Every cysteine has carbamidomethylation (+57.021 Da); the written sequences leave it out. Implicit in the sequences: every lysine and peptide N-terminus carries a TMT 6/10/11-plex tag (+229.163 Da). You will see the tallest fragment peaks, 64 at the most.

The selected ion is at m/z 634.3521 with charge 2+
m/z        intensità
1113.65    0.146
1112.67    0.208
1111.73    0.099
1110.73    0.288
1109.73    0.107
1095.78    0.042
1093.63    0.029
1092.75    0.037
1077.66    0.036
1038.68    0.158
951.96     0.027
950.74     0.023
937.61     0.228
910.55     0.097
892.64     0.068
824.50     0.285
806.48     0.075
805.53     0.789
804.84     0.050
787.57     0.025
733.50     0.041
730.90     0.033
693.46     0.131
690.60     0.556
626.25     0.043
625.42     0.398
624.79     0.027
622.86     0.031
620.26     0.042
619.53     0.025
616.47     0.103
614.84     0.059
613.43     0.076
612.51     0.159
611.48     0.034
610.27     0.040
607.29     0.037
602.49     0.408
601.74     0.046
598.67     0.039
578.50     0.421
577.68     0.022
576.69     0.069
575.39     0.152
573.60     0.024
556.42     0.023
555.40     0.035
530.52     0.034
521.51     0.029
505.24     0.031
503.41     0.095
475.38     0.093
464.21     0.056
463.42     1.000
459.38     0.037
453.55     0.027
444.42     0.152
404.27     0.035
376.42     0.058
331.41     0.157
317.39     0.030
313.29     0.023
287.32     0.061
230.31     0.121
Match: TIMDDSK
Confidence: near certain, 99%
Other candidates: none
Mods: only the fixed ones
Theoretical neutral mass: 1266.6895 Da
Explained intensity: 56%
Bonds covered: 6 of 6
Assigned peaks: y_1 (376.42); y_2 (463.42); y_3 (578.50); y_4 (693.46); y_5 (824.50); y_6 (937.61); b_1 (331.41); b_2 (444.42); b_3 (575.39); b_4 (690.60); b_5 (805.53); b_6 (892.64); b_5-H2O (787.57); precursor-H2O 2+ (625.42)

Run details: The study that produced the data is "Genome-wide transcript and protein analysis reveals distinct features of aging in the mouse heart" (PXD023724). The biological material was derived from Mus musculus. Protease for the digest: trypsin. For these measurements the instrument was Orbitrap Fusion and fragmentation was done by CID. Fragment m/z values are accurate only to about 0.5.